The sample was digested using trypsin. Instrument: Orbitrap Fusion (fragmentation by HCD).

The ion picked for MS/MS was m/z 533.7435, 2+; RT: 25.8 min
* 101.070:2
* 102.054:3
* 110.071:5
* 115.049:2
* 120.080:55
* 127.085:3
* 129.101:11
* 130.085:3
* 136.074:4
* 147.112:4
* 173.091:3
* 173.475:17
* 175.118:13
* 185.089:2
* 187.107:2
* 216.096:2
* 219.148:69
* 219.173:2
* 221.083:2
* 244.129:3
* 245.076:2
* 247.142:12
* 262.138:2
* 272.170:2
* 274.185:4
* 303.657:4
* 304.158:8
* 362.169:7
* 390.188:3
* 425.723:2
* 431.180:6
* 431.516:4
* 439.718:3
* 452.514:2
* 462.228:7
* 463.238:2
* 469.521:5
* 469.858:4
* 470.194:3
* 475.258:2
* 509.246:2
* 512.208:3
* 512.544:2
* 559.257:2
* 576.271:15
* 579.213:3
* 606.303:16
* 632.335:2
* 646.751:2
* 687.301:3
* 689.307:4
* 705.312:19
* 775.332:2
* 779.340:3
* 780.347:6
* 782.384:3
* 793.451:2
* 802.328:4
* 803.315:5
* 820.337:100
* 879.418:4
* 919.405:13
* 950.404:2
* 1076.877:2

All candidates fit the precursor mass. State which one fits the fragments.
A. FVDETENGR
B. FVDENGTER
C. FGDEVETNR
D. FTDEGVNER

Candidate B, FVDENGTER.

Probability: 99%
Ions assigned:
m/z 175.118: y1
m/z 304.158: y2
m/z 462.228: y4
m/z 576.271: y5
m/z 705.312: y6
m/z 820.337: y7
m/z 919.405: y8
m/z 247.142: b2
m/z 362.169: b3
m/z 687.301: y6-H2O
m/z 802.328: y7-H2O
m/z 803.315: y7-NH3
m/z 219.148: a2
m/z 245.076: internal DE
m/z 102.054: imm(E)
m/z 120.080: imm(F)